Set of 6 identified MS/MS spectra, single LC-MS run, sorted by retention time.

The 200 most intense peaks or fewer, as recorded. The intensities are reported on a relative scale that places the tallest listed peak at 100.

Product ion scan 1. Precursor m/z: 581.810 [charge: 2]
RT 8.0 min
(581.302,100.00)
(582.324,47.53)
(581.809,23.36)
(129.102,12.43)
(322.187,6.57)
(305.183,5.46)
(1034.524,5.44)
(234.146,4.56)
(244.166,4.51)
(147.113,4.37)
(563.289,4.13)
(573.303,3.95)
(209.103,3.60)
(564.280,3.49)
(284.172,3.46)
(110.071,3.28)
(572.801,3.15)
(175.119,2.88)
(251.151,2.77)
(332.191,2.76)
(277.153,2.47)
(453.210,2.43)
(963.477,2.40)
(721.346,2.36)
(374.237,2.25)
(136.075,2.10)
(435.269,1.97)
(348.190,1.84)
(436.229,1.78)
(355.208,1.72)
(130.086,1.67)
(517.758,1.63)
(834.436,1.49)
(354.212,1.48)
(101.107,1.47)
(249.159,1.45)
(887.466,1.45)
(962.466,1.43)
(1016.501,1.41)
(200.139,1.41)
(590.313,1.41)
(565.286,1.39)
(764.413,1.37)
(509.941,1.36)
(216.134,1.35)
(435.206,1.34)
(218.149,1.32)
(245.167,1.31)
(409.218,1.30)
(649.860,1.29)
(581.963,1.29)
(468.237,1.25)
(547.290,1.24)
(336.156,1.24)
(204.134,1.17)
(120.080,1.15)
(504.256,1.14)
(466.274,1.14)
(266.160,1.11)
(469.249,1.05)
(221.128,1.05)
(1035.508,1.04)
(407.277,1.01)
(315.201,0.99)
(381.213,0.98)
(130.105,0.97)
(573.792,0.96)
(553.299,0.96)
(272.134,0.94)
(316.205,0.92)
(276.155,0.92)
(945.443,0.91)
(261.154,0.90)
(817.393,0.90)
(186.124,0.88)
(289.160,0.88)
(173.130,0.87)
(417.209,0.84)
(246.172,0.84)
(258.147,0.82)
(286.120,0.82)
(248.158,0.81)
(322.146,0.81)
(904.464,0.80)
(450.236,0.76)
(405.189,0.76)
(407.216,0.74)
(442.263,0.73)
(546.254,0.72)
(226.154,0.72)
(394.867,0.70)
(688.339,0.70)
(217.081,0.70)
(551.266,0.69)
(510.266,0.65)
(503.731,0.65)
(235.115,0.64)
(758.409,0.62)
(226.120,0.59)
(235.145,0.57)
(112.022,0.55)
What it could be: {"KAELMGKEEK": "near certain, 99%"}
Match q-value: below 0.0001; Observed mass: 1161.605 Da
Peak annotations:
y1	147.113
y2	276.155
y3	405.189
y5	590.313
y6	721.346
y7	834.436
y8	963.477
y9	1034.524
y9++	517.758
b2	200.139
b4	442.263
b5	573.303
b7	758.409
b8	887.466
b9	1016.501
y1-H2O	129.102
y1-NH3	130.086
y2-H2O	258.147
a1	101.107
prec-H2O++	572.801
prec++	581.809
y1-H2O 13C	130.105

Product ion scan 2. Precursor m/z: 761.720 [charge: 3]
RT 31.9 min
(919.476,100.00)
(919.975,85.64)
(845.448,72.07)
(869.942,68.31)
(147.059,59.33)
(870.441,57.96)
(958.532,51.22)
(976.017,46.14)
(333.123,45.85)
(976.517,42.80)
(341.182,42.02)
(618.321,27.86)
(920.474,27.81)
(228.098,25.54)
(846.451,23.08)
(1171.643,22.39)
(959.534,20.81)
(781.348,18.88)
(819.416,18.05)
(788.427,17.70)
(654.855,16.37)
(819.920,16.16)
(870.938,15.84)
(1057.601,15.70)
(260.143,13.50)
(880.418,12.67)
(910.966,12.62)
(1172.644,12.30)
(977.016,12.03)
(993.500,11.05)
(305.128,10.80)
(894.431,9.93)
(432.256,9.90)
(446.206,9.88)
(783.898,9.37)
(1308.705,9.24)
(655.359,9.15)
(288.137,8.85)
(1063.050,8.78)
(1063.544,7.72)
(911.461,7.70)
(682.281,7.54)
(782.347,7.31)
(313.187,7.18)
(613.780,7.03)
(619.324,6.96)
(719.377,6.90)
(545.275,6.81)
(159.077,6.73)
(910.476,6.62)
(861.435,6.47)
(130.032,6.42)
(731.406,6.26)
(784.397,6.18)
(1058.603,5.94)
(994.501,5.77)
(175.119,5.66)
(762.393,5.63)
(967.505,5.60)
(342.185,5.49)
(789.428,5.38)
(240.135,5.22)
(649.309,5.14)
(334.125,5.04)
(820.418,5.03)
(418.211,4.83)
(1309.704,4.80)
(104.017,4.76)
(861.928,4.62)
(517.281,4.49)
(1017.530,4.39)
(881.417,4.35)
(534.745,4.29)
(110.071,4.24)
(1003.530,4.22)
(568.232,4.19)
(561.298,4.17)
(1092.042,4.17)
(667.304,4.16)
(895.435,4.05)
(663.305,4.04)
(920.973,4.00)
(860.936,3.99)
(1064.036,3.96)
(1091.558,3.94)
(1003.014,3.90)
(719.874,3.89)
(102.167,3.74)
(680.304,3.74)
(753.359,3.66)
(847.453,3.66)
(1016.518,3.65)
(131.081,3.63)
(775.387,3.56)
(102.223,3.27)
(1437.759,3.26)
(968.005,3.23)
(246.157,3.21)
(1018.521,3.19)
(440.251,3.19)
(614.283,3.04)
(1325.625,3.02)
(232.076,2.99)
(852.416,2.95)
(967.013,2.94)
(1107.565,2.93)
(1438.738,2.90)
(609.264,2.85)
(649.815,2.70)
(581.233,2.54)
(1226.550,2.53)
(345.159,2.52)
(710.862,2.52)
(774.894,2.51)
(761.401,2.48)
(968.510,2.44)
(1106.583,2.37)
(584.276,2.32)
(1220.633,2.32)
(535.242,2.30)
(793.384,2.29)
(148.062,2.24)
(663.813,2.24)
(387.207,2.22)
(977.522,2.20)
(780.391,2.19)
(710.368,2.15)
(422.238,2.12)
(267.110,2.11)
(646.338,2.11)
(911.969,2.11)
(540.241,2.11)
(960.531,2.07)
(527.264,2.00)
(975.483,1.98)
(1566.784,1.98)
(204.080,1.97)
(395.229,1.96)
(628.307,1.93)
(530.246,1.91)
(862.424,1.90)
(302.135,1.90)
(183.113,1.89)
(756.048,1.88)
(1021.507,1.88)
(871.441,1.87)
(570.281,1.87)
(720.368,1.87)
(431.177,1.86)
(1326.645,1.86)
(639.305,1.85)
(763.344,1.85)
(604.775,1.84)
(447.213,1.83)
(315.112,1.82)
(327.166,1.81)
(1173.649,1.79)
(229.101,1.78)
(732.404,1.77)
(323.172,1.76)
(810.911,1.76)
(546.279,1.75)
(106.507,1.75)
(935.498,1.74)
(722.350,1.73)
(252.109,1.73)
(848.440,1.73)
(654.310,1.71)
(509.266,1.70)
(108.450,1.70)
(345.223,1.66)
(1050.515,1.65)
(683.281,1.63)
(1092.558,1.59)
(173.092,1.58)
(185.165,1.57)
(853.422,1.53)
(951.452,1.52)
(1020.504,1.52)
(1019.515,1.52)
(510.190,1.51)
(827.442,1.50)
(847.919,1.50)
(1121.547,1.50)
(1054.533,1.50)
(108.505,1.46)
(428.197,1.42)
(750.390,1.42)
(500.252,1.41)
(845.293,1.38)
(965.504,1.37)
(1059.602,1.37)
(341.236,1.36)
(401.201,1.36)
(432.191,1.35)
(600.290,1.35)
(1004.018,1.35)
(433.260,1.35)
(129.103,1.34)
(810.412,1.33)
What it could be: {"TGC[+71.0371]IVTAEEHNVLGGLGESVAR": "very likely, 90%"}
Observed mass: 2282.138 Da
Peak annotations:
y1	175.119
y2	246.157
y3	345.223
y4	432.256
y5	561.298
y6	618.321
y7	731.406
y8	788.427
y9	845.448
y10	958.532
y11	1057.601
y12	1171.643
y13	1308.705
y13++	654.855
y14	1437.759
y14++	719.377
y15	1566.784
y15++	783.898
y16++	819.416
y17++	869.942
y18++	919.476
y19++	976.017
y20++	1063.050
y21++	1091.558
b2	159.077
b3	333.123
b4	446.206
b5	545.275
b11	1226.550
b11++	613.780
b12	1325.625
y9-H2O	827.442
y13-NH3++	646.338
y14-H2O++	710.368
y15-H2O++	774.894
y15-NH3++	775.387
y16-H2O++	810.412
y16-NH3++	810.911
y17-H2O++	860.936
y17-NH3++	861.435
y18-H2O++	910.476
y18-NH3++	910.966
y19-H2O++	967.013
y19-NH3++	967.505
y20-NH3++	1054.533
b3-H2O	315.112
b4-H2O	428.197
b5-H2O	527.264
b6-H2O	628.307
b11-H2O++	604.775
b12-H2O++	654.310
a2	131.081
a3	305.128
a4	418.211
a5	517.281
prec-NH3+++	756.048
TA internal	173.092
GC[+71.0371]-CO internal	204.080
GC[+71.0371] internal	232.076
HN internal	252.109
C[+71.0371]I-CO internal	260.143
EH internal	267.110
C[+71.0371]I internal	288.137
TAE internal	302.135
GC[+71.0371]I internal	345.159
C[+71.0371]IV internal	387.207
VTAE internal	401.201
TAEE internal	431.177
H immonium	110.071
b3 13C	334.125
y4 13C	433.260
b4 13C	447.213
b5 13C	546.279
b11++ 13C	614.283
y6 13C	619.324
y13++ 13C	655.359
y14++ 13C	719.874
y7 13C	732.404
y15++ 13C	784.397
y8 13C	789.428
y16++ 13C	819.920
y16++ 13C2	820.418
y9 13C	846.451
y9 13C2	847.453
y17++ 13C	870.441
y17++ 13C2	870.938
y17++ 13C3	871.441
y18-NH3++ 13C	911.461
y18-NH3++ 13C2	911.969
y18++ 13C	919.975
y18++ 13C2	920.474
y18++ 13C3	920.973
y10 13C	959.534
y10 13C2	960.531
y19-NH3++ 13C	968.005
y19-NH3++ 13C2	968.510
y19++ 13C	976.517
y19++ 13C2	977.016
y19++ 13C3	977.522
y11 13C	1058.603
y11 13C2	1059.602
y20++ 13C	1063.544
y12 13C	1172.644
y12 13C2	1173.649
y13 13C	1309.704

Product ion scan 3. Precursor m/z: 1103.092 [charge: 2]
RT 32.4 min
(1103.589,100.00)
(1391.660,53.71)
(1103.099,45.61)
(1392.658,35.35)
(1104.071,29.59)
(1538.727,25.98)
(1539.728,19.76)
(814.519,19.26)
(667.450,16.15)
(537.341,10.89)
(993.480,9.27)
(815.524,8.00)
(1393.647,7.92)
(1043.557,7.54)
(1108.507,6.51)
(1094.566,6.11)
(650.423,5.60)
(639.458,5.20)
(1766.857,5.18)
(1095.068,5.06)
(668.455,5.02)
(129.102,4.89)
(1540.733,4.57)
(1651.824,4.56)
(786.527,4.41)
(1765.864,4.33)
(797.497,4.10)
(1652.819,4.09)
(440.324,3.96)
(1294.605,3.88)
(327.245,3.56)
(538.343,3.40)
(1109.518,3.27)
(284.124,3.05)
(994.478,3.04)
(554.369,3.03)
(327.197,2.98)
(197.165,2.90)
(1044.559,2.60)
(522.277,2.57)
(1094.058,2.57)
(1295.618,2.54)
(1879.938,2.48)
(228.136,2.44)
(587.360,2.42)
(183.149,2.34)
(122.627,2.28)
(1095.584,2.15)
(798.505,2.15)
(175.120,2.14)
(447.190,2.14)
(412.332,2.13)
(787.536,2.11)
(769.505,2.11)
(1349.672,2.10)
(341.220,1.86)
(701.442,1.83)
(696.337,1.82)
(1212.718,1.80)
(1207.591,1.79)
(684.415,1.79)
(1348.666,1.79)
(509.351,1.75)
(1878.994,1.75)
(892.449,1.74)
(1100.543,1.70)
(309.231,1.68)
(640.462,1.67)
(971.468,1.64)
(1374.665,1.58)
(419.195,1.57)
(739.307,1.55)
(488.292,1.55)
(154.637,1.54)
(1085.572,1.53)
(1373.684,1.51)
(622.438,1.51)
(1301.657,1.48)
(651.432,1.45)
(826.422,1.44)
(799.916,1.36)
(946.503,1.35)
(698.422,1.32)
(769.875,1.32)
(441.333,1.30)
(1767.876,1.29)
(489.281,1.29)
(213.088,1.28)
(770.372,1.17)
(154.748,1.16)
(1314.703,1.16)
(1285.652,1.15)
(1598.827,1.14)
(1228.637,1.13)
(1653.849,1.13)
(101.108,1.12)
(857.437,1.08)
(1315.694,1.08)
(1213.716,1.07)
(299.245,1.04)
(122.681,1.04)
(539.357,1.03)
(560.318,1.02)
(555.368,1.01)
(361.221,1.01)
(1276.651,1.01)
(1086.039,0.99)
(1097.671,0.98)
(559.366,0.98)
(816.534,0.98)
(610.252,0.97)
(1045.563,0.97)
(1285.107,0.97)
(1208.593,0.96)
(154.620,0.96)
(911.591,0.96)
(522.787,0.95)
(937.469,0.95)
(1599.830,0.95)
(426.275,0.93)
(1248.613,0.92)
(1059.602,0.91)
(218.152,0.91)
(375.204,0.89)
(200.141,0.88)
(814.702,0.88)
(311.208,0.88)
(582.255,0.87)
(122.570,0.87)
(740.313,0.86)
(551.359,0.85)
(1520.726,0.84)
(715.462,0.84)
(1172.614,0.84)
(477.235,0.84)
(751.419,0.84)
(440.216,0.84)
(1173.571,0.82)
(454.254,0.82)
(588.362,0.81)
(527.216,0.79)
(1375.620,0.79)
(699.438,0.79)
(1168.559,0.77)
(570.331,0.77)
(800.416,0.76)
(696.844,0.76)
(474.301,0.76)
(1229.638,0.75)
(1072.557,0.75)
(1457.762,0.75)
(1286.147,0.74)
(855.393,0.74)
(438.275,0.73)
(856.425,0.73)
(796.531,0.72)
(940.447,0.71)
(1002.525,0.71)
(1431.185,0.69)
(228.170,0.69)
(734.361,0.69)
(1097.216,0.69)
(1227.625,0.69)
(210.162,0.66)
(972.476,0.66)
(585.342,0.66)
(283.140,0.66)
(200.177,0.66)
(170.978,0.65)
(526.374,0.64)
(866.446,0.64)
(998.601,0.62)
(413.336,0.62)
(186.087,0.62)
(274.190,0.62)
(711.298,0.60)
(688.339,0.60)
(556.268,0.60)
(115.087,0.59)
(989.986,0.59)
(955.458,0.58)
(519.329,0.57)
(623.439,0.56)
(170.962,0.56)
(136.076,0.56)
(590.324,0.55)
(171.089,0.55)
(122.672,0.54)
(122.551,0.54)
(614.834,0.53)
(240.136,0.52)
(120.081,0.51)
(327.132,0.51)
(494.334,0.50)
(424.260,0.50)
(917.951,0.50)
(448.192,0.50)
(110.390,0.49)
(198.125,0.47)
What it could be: {"KVVLNIFPSVDTGTC[+71.0371]AQSVR": "very likely, 90%"}
Observed mass: 2204.169 Da
Peak annotations:
y1	175.120
y2	274.190
y3	361.221
y4	489.281
y5	560.318
y6	734.361
y8	892.449
y9	993.480
y10	1108.507
y11	1207.591
y12	1294.605
y13	1391.660
y13++	696.337
y14	1538.727
y14++	769.875
y15	1651.824
y15++	826.422
y16	1765.864
b2	228.170
b3	327.245
b4	440.324
b5	554.369
b6	667.450
b7	814.519
b8	911.591
b9	998.601
b10	1097.671
b11	1212.718
y13-NH3	1374.665
y14-H2O	1520.726
b2-H2O	210.162
b3-H2O	309.231
b5-NH3	537.341
b6-NH3	650.423
b7-NH3	797.497
a1	101.108
a2	200.177
a3	299.245
a4	412.332
a5	526.374
a6	639.458
a7	786.527
prec-NH3++	1094.566
prec++	1103.099
LN-CO internal	200.141
LN internal	228.136
LNI internal	341.220
NIF internal	375.204
VVLN internal	426.275
LNIF internal	488.292
F immonium	120.081
a4 13C	413.336
b5-NH3 13C	538.343
b5 13C	555.368
a6 13C	640.462
b6-NH3 13C	651.432
b6 13C	668.455
y13++ 13C	696.844
y14++ 13C	770.372
a7 13C	787.536
b7-NH3 13C	798.505
b7 13C	815.524
b7 13C2	816.534
y9 13C	994.478
prec-NH3++ 13C	1095.068
y10 13C	1109.518
y11 13C	1208.593
b11 13C	1213.716
y12 13C	1295.618
y13 13C	1392.658
y14 13C	1539.728
y14 13C2	1540.733
y15 13C	1652.819
y16 13C	1766.857
Another precursor seems to contribute: TGANEAAEITFYADTNFGGKK, 2+, precursor 1103.03. Ions: y7 751.419, y8 866.446, y10 1100.543, y12 1348.666

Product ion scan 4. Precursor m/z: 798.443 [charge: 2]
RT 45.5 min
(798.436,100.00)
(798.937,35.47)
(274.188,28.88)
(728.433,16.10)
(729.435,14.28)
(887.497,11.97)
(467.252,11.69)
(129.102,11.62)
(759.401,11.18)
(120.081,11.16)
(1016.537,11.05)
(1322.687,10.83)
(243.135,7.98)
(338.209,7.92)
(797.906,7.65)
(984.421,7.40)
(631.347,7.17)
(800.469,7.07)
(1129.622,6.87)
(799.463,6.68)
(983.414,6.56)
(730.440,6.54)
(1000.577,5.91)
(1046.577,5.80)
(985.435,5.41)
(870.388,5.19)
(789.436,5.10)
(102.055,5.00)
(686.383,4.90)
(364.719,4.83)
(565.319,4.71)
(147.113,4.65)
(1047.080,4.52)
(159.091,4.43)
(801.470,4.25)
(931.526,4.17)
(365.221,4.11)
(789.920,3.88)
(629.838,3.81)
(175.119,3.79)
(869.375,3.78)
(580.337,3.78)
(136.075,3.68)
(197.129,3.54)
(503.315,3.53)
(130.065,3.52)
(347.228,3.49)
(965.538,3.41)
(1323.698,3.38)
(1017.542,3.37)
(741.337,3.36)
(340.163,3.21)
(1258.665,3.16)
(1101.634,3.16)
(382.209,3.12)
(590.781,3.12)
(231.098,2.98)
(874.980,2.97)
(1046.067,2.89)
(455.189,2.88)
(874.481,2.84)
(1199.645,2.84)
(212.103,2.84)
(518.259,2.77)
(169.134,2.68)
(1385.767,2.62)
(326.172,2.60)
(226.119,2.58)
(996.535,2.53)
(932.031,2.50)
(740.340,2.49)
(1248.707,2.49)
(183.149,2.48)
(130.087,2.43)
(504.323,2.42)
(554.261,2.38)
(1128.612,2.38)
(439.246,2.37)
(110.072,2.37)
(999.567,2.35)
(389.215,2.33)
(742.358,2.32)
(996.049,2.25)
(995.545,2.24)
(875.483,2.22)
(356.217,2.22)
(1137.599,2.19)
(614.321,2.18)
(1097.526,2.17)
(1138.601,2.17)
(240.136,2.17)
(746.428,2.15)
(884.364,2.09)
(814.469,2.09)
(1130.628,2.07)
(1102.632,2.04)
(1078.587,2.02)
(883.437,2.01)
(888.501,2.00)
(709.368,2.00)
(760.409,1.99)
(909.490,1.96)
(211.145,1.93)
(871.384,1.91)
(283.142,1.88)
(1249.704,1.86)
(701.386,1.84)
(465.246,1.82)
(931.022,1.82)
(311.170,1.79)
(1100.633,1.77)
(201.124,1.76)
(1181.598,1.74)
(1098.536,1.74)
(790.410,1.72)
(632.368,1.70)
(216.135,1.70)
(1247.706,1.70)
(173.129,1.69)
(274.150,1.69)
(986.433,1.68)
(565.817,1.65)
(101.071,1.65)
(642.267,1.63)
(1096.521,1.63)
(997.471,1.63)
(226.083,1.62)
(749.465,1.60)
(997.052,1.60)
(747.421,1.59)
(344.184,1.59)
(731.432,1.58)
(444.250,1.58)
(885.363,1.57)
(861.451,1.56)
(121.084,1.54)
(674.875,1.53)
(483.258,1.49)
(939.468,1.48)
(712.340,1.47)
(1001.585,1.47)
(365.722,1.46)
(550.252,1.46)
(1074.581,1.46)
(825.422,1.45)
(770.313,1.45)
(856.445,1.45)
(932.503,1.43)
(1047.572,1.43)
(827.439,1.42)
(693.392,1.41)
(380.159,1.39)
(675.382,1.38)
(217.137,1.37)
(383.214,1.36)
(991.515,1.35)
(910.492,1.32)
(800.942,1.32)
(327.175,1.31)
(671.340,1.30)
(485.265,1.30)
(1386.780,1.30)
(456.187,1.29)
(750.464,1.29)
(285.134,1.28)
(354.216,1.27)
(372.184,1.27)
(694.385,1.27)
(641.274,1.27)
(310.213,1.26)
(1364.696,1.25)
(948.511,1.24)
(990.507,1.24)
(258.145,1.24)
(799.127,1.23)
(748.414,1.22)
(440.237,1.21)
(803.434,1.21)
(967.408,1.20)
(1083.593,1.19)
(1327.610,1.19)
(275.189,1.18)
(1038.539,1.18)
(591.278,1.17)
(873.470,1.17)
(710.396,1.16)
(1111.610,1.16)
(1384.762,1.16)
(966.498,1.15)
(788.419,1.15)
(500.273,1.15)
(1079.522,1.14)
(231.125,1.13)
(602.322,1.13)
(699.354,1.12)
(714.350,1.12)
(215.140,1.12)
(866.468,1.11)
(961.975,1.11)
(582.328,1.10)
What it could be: {"[-17.0265]-QILELEKQLEDVR": "very likely, 90%"}
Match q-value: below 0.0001; Observed mass: 1594.871 Da
Peak annotations:
y1	175.119
y2	274.188
y3	389.215
y4	518.259
y5	631.347
y6	759.401
y7	887.497
y7++	444.250
y8	1016.537
y9	1129.622
y9++	565.319
y10	1258.665
y10++	629.838
y11++	686.383
b3	338.209
b4	467.252
b5	580.337
b8	965.538
b11	1322.687
y3-NH3	372.184
y5-NH3	614.321
y9-H2O	1111.610
b8-NH3	948.511
a2	197.129
a3	310.213
prec-H2O++	789.436
prec-NH3++	789.920
prec++	798.436
ILE internal	356.217
LELE internal	485.265
ELEK internal	500.273
Q immonium	101.071
E immonium	102.055
y2 13C	275.189
y9++ 13C	565.817
y6 13C	760.409
prec++ 13C	798.937
y7 13C	888.501
y8 13C	1017.542
y9 13C	1130.628
b11 13C	1323.698

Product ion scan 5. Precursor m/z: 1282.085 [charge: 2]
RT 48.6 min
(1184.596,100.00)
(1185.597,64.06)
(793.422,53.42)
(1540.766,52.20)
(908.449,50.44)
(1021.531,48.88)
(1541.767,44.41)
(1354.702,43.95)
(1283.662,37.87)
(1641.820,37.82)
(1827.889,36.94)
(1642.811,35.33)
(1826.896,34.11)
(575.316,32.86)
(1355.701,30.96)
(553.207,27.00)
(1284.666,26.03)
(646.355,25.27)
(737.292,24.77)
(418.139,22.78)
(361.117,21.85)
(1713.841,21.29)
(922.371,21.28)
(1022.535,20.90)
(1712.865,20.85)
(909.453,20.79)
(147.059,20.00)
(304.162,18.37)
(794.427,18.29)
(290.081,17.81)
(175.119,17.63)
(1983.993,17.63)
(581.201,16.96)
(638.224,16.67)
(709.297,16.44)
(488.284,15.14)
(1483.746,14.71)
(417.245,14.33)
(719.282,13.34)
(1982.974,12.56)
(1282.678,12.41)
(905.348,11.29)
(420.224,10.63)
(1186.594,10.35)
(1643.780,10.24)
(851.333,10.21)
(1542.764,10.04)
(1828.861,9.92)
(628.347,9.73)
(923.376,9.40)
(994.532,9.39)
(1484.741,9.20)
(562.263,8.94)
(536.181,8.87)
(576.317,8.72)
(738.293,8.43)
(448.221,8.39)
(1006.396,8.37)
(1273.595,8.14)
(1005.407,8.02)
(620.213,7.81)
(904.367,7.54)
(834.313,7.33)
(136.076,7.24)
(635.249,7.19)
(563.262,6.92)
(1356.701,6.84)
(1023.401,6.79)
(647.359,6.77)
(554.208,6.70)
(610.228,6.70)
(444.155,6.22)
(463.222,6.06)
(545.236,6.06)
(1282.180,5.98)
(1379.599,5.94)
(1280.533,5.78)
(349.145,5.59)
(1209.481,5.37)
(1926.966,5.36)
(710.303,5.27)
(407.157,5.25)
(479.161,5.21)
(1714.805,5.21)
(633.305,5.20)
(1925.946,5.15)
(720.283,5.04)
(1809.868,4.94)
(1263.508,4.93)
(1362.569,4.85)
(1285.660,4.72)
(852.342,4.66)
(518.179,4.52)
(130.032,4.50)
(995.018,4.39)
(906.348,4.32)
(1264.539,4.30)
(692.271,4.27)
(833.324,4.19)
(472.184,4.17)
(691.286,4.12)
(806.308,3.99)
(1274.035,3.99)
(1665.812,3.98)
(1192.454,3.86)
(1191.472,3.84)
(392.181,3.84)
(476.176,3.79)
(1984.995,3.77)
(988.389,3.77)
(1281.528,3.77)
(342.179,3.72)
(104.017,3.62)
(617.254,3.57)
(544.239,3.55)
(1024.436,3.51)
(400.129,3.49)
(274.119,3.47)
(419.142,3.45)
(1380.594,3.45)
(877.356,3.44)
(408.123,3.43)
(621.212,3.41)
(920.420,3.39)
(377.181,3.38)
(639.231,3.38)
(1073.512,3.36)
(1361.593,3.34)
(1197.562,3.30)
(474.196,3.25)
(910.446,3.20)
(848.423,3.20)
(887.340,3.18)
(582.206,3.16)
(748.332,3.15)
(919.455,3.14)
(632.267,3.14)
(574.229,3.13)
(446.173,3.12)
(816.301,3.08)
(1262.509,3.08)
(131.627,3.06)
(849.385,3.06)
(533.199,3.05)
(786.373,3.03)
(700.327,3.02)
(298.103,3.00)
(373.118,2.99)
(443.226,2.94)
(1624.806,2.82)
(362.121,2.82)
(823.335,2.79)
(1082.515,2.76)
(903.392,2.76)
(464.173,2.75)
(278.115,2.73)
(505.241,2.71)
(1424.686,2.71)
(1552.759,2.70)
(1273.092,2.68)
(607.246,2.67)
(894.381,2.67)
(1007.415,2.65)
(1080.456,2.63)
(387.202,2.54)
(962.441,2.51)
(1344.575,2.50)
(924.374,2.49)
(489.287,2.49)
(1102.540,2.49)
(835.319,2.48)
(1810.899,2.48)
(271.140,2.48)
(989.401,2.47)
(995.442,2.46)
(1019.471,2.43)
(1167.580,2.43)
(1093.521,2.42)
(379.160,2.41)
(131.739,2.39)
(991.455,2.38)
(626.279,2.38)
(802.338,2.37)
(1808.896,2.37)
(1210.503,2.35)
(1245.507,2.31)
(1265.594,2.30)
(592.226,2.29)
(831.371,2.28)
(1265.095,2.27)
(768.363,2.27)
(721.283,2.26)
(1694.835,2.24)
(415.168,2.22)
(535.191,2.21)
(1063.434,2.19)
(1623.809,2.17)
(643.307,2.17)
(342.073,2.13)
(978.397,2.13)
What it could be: {"C[+71.0371]DAGYGVNATGEAVYLDFASAIER": "very likely, 90%"}
Observed mass: 2562.155 Da
Peak annotations:
y1	175.119
y2	304.162
y3	417.245
y4	488.284
y5	575.316
y6	646.355
y7	793.422
y8	908.449
y9	1021.531
y10	1184.596
y12	1354.702
y13	1483.746
y14	1540.766
y15	1641.820
y16	1712.865
y17	1826.896
y18	1925.946
y19	1982.974
b2	290.081
b3	361.117
b4	418.139
b5	581.201
b6	638.224
b7	737.292
b8	851.333
b9	922.371
b12	1209.481
b14	1379.599
y6-H2O	628.347
y10-NH3	1167.580
y15-H2O	1623.809
y16-H2O	1694.835
y16-NH3++	848.423
y17-H2O	1808.896
y17-NH3	1809.868
y21-NH3++	1093.521
b4-H2O	400.129
b6-H2O	620.213
b7-H2O	719.282
b8-H2O	833.324
b8-NH3	834.313
b9-H2O	904.367
b9-NH3	905.348
b10-H2O	1005.407
b10-NH3	1006.396
b12-H2O	1191.472
b12-NH3	1192.454
b13-H2O	1262.509
b13-NH3	1263.508
b14-H2O	1361.593
b14-NH3	1362.569
a1	147.059
a5	553.207
a6	610.228
a7	709.297
a8	823.335
a9	894.381
prec-H2O++	1273.092
GVN internal	271.140
GYG internal	278.115
GVNA internal	342.179
GYGV internal	377.181
YLD internal	392.181
DAGY internal	407.157
EAVY internal	463.222
Y immonium	136.076
b3 13C	362.121
b4 13C	419.142
y4 13C	489.287
a5 13C	554.208
y5 13C	576.317
b5 13C	582.206
b6-H2O 13C	621.212
b6 13C	639.231
y6 13C	647.359
a7 13C	710.303
b7-H2O 13C	720.283
b7-H2O 13C2	721.283
b7 13C	738.293
y7 13C	794.427
b8-NH3 13C	835.319
b8 13C	852.342
b9-NH3 13C	906.348
y8 13C	909.453
b9 13C	923.376
b9 13C2	924.374
y9 13C	1022.535
y10 13C	1185.597
y10 13C2	1186.594
y12 13C	1355.701
y12 13C2	1356.701
b14 13C	1380.594
y13 13C	1484.741
y14 13C	1541.767
y14 13C2	1542.764
y15-H2O 13C	1624.806
y15 13C	1642.811
y17 13C	1827.889
y18 13C	1926.966
y19 13C	1983.993
y19 13C2	1984.995

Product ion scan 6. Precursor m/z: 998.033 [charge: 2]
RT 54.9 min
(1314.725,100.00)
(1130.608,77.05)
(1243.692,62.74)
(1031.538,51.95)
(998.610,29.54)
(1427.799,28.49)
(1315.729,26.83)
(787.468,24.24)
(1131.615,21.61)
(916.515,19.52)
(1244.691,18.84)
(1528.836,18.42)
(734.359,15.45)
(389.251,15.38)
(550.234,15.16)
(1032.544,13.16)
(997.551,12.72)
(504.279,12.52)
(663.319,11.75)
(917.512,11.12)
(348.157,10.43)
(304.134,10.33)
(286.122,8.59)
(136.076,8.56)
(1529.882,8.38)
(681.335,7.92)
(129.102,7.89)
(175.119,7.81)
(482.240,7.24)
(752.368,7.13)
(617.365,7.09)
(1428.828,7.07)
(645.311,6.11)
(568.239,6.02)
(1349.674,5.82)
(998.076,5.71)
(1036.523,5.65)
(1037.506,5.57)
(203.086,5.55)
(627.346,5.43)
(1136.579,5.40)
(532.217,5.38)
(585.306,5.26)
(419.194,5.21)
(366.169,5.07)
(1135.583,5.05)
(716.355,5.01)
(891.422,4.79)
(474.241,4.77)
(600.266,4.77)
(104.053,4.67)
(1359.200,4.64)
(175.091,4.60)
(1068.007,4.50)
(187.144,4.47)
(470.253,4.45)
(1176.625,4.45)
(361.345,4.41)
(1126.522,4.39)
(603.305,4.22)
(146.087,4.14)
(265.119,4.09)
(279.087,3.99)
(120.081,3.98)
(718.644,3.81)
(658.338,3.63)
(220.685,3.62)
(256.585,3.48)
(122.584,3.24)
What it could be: {"AMTYTIAIVDEGLLDLTR": "near certain, 99%"}
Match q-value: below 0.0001; Observed mass: 1994.051 Da
Peak annotations:
y1	175.119
y3	389.251
y4	504.279
y5	617.365
y7	787.468
y8	916.515
y9	1031.538
y10	1130.608
y11	1243.692
y12	1314.725
y13	1427.799
y14	1528.836
b2	203.086
b3	304.134
b5	568.239
b6	681.335
b7	752.368
b3-H2O	286.122
b5-H2O	550.234
b6-H2O	663.319
b7-H2O	734.359
a2	175.091
TY internal	265.119
TYT-H2O internal	348.157
TYT internal	366.169
M immonium	104.053
Y immonium	136.076
y8 13C	917.512
y9 13C	1032.544
y10 13C	1131.615
y11 13C	1244.691
y12 13C	1315.729

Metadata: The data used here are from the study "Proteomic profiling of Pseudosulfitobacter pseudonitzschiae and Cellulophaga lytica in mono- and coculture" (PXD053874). The study's record names Cellulophaga lytica and Pseudosulfitobacter pseudonitzschiae. The study examines how coculture on agar affects the proteomes of the marine bacteria Pseudosulfitobacter pseudonitzschiae SW and Cellulophaga lytica PlyA2, which interact through microbial hitchhiking. Monocultures of each strain and cocultures were grown on rich marine agar, with four biological replicate plates per condition, and analysed by label-free shotgun proteomics. Sample details: material: cells from agar colonies; medium: RMAR agar (1.2% agar). Digest: trypsin. Run on Orbitrap Exploris 480, fragmented with HCD.